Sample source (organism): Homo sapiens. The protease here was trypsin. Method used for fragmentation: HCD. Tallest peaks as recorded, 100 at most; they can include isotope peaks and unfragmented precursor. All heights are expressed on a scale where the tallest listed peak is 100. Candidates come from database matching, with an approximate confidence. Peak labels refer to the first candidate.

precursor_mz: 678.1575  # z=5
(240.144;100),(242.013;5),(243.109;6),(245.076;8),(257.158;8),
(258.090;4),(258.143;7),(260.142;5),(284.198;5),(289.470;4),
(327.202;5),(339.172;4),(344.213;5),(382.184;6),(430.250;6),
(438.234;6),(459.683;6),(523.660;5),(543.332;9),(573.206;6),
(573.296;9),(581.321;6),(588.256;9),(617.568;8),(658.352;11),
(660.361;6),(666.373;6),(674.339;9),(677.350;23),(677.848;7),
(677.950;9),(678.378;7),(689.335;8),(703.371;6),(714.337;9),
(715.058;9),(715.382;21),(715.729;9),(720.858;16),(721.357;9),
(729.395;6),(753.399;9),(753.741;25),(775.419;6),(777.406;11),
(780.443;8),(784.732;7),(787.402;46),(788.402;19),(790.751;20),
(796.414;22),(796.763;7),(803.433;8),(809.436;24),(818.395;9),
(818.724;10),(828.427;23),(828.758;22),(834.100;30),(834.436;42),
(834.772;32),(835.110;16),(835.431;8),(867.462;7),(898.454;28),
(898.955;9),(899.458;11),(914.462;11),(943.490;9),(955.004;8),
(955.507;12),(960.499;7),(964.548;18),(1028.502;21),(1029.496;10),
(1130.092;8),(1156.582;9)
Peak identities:
ion	m/z
y3 +YQK	438.234
y5 +FE	714.337
y7 +SL	914.462
y8 +N	1028.502
y9 +K	1156.582
y17+++	715.058
y18+++ +D	753.399
y20+++ +NQ	834.100
b2 +MK	260.142
b4 +GL	430.250
b5 +I	543.332
b6 +D	658.352
b7 +E	787.402
y2-H2O	257.158
y2-NH3	258.143
internal GLI	284.198
b7 13C	788.402
y20+++ 13C	834.436
y20+++ 13C2	834.772
y20+++ 13C3	835.110
Peptide call: MKGLIDEVNQDFTNRINKLKNSLFEYQK at M+1
Reliability: likely
Competing matches: MKGLIDEVNQDFTNRIN(+0.98)KLKNSLFEYQK, long shot
Source protein: Fibrinogen alpha chain (FGA, P02671) | Residues: 70-97 | Taxon: Homo sapiens | Measured neutral mass: 3385.751 Da (M+1 peak)